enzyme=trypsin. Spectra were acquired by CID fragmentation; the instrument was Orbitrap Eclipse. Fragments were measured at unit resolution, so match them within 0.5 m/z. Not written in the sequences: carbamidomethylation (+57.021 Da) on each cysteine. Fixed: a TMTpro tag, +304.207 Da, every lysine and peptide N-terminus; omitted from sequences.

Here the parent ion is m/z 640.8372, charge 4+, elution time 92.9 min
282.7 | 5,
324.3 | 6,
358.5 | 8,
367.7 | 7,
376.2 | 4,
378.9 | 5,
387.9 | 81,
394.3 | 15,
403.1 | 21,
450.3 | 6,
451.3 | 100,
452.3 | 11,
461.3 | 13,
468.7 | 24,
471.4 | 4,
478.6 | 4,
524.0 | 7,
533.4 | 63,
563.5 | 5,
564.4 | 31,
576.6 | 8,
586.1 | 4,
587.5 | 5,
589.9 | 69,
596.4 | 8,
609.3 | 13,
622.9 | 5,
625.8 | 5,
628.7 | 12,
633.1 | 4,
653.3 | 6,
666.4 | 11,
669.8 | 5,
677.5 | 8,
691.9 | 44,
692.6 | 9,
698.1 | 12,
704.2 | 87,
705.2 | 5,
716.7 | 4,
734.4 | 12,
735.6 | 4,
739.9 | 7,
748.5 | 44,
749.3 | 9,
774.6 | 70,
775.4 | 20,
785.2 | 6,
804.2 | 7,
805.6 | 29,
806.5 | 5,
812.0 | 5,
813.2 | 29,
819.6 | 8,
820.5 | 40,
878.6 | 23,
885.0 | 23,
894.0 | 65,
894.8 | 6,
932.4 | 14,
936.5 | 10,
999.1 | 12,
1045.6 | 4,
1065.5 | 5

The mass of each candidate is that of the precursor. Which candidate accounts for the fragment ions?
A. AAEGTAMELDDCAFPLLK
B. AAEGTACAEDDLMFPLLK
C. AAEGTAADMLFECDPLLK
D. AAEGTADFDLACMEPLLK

The answer is A.

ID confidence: 99%
Assignments: 451.3 = y1+ +K, 564.4 = y2+ +L, 282.7 = y2++, 677.5 = y3+ +L, 774.6 = y4+ +P, 387.9 = y4++, 461.3 = y5++ +F, 691.9 = y9++, 748.5 = y10++ +L, 813.2 = y11++ +E, 878.6 = y12++ +M, 376.2 = b1+ +A, 734.4 = b5+, 805.6 = b6+ +A, 936.5 = b7+ +M, 1065.5 = b8+ +E, 533.4 = b8++, 589.9 = b9++ +L, 820.5 = b13++, 894.0 = b14++ +F, 999.1 = b16++ +PL, 885.0 = b14-H2O++, 452.3 = y1+ isotope, 735.6 = b5+ isotope, 806.5 = b6+ isotope